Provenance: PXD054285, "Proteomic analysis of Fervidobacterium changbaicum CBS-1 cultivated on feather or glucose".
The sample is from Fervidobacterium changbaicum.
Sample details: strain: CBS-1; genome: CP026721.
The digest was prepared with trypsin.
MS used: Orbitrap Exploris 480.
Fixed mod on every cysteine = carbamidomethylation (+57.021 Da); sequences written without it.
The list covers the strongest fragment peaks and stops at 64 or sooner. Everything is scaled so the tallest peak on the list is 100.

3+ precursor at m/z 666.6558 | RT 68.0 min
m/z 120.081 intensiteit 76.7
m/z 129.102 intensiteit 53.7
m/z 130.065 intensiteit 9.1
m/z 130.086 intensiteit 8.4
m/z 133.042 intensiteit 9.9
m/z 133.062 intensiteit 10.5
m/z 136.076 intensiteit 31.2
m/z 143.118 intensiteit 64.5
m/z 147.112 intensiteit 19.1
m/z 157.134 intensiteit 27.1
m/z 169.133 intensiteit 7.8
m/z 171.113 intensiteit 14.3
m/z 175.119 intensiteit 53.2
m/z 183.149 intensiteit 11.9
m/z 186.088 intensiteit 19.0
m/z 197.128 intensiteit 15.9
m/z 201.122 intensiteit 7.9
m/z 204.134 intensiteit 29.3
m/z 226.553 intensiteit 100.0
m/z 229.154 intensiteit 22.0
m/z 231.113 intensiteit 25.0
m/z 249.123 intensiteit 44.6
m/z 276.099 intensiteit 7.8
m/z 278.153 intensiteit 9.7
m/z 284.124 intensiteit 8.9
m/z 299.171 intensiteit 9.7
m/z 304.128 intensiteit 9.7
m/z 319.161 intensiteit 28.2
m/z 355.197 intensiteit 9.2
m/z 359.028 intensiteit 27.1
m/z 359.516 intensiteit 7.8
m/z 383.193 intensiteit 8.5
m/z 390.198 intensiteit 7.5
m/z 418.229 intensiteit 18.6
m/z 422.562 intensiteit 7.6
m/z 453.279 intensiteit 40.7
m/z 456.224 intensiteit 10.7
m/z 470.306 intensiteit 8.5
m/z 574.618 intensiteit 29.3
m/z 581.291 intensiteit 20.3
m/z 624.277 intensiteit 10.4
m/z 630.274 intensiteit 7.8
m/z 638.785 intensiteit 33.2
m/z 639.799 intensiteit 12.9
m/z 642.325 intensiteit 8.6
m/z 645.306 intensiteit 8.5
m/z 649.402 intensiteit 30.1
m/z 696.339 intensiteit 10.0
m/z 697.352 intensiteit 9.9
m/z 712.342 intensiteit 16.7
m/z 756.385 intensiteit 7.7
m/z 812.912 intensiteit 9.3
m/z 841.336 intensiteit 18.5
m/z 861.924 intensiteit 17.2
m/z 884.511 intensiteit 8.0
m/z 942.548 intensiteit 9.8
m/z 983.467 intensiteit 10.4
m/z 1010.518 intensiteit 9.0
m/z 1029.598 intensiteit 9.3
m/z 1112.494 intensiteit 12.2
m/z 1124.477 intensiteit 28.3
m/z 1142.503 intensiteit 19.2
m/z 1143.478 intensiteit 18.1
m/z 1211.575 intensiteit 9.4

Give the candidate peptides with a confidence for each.
EFPGEVKVEGDVMYVN(+0.98)GK, 99%

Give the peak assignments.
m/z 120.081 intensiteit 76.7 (imm F)
m/z 129.102 intensiteit 53.7 (y1-H2O+)
m/z 130.065 intensiteit 9.1 (n/a)
m/z 130.086 intensiteit 8.4 (y1-NH3+)
m/z 133.042 intensiteit 9.9 (n/a)
m/z 133.062 intensiteit 10.5 (n/a)
m/z 136.076 intensiteit 31.2 (imm Y)
m/z 143.118 intensiteit 64.5 (n/a)
m/z 147.112 intensiteit 19.1 (y1+)
m/z 157.134 intensiteit 27.1 (n/a)
m/z 169.133 intensiteit 7.8 (n/a)
m/z 171.113 intensiteit 14.3 (n/a)
m/z 175.119 intensiteit 53.2 (n/a)
m/z 183.149 intensiteit 11.9 (n/a)
m/z 186.088 intensiteit 19.0 (n/a)
m/z 197.128 intensiteit 15.9 (n/a)
m/z 201.122 intensiteit 7.9 (n/a)
m/z 204.134 intensiteit 29.3 (y2+)
m/z 226.553 intensiteit 100.0 (n/a)
m/z 229.154 intensiteit 22.0 (n/a)
m/z 231.113 intensiteit 25.0 (n/a)
m/z 249.123 intensiteit 44.6 (a2+)
m/z 276.099 intensiteit 7.8 (n/a)
m/z 278.153 intensiteit 9.7 (n/a)
m/z 284.124 intensiteit 8.9 (PGE internal)
m/z 299.171 intensiteit 9.7 (n/a)
m/z 304.128 intensiteit 9.7 (n/a)
m/z 319.161 intensiteit 28.2 (y3+)
m/z 355.197 intensiteit 9.2 (n/a)
m/z 359.028 intensiteit 27.1 (n/a)
m/z 359.516 intensiteit 7.8 (n/a)
m/z 383.193 intensiteit 8.5 (PGEV internal)
m/z 390.198 intensiteit 7.5 (n/a)
m/z 418.229 intensiteit 18.6 (y4+)
m/z 422.562 intensiteit 7.6 (n/a)
m/z 453.279 intensiteit 40.7 (n/a)
m/z 456.224 intensiteit 10.7 (n/a)
m/z 470.306 intensiteit 8.5 (n/a)
m/z 574.618 intensiteit 29.3 (y16+++)
m/z 581.291 intensiteit 20.3 (y5+)
m/z 624.277 intensiteit 10.4 (n/a)
m/z 630.274 intensiteit 7.8 (n/a)
m/z 638.785 intensiteit 33.2 (n/a)
m/z 639.799 intensiteit 12.9 (n/a)
m/z 642.325 intensiteit 8.6 (n/a)
m/z 645.306 intensiteit 8.5 (n/a)
m/z 649.402 intensiteit 30.1 (n/a)
m/z 696.339 intensiteit 10.0 (n/a)
m/z 697.352 intensiteit 9.9 (n/a)
m/z 712.342 intensiteit 16.7 (y6+)
m/z 756.385 intensiteit 7.7 (n/a)
m/z 812.912 intensiteit 9.3 (y15++)
m/z 841.336 intensiteit 18.5 (n/a)
m/z 861.924 intensiteit 17.2 (n/a)
m/z 884.511 intensiteit 8.0 (n/a)
m/z 942.548 intensiteit 9.8 (n/a)
m/z 983.467 intensiteit 10.4 (y9+)
m/z 1010.518 intensiteit 9.0 (n/a)
m/z 1029.598 intensiteit 9.3 (n/a)
m/z 1112.494 intensiteit 12.2 (y10+)
m/z 1124.477 intensiteit 28.3 (n/a)
m/z 1142.503 intensiteit 19.2 (n/a)
m/z 1143.478 intensiteit 18.1 (n/a)
m/z 1211.575 intensiteit 9.4 (y11+)